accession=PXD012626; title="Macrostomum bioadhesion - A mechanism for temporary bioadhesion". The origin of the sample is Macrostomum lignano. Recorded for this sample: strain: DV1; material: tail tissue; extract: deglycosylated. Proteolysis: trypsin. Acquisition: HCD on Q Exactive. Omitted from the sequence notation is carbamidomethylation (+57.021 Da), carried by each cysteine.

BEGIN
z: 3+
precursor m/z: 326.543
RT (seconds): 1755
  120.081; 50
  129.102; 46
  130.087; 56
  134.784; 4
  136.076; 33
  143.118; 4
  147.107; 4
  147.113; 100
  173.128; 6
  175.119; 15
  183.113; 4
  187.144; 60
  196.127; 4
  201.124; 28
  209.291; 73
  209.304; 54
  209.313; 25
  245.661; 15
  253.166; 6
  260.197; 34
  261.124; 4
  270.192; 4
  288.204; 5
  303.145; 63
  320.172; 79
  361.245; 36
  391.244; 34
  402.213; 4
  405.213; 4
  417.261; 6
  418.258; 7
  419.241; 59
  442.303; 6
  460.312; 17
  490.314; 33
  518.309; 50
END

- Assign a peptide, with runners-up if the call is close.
  YRVVVTIK
Assignment confidence: near certain

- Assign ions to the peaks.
  147.113 (y1), 320.172 (b2), 303.145 (b2-NH3), 419.241 (b3), 130.087 (y1-NH3), 518.309 (b4), 129.102 (y1-H2O), 361.245 (y3), 391.244 (a3), 260.197 (y2), 490.314 (a4), 136.076 (imm Y), 201.124 (int(VT)), 460.312 (y4), 442.303 (y4-H2O), 173.128 (int(VT-CO)), 402.213 (b3-NH3), 183.113 (int(VT-H2O))

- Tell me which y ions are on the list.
  y1, y2, y3 and y4.

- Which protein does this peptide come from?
  VWFA domain-containing protein (A0A1I8JFZ9), residues 889 to 896 (not unique: other genes encoding it, 14).

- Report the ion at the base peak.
  The signal at m/z 147.113 is annotated y1: the last residue (K), charge 1+.

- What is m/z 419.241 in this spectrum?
  The peak at m/z 419.241 is the ion b3, which here means the first 3 residues (YRV), charge 1+.